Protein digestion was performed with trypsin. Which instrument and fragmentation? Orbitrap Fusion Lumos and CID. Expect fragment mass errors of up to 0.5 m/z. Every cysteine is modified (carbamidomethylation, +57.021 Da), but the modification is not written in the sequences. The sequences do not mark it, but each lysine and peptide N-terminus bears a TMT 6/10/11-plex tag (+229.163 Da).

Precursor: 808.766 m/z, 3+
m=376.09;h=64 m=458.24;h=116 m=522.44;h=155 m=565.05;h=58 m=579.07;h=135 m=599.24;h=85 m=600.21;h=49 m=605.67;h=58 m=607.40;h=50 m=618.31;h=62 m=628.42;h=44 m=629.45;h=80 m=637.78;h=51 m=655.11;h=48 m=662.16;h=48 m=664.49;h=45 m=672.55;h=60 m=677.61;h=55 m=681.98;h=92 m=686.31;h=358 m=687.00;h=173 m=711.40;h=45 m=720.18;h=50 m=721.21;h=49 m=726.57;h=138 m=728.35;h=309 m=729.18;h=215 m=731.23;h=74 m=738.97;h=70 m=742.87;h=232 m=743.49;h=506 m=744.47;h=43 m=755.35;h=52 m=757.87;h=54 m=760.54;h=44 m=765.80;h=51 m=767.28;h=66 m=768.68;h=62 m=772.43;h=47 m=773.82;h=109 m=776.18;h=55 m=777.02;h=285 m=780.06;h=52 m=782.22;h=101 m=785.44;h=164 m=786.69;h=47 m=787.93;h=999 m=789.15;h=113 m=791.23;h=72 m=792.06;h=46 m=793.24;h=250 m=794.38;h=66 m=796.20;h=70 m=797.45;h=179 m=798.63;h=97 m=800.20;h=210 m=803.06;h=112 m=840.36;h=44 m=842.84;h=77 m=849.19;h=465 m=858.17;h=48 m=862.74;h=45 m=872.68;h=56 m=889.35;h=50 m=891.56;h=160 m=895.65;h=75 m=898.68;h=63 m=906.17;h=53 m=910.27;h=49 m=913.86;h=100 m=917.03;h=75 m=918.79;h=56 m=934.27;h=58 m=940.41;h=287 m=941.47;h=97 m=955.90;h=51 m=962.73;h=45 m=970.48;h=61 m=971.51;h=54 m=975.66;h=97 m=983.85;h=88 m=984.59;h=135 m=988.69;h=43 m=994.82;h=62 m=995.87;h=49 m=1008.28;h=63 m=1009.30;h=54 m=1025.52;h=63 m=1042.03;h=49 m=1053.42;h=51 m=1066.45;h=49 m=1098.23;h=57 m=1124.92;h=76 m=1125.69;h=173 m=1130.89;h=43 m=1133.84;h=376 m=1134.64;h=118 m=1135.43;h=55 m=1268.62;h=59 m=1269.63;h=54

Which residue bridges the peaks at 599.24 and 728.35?
The residue mass of glutamate (E) is 129.04, which matches the gap of 129.11.

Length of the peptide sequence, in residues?
16 residues in total.

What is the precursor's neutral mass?
A neutral mass of 2423.276 Da follows from (m/z − 1.00728) × 3.

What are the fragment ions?
849.19	b11++
686.31	b4+ or b8++
728.35	y5+
940.41	y7+
742.87	b9++
1125.69	b15++
522.44	b5++
579.07	b6++
458.24	b2+
803.06	prec-H2O+++
913.86	b12++
941.47	y7+ 13C
983.85	y14++
599.24	y4+
1268.62	y10+
1269.63	y10+ 13C
1053.42	y8+

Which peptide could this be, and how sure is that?
LDNNKITNIPDEYFNR 99%

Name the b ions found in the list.
b2, b5, b6, b9, b11, b12 and b15.

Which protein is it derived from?
Lumican (Lum, P51886), residues 212 to 227.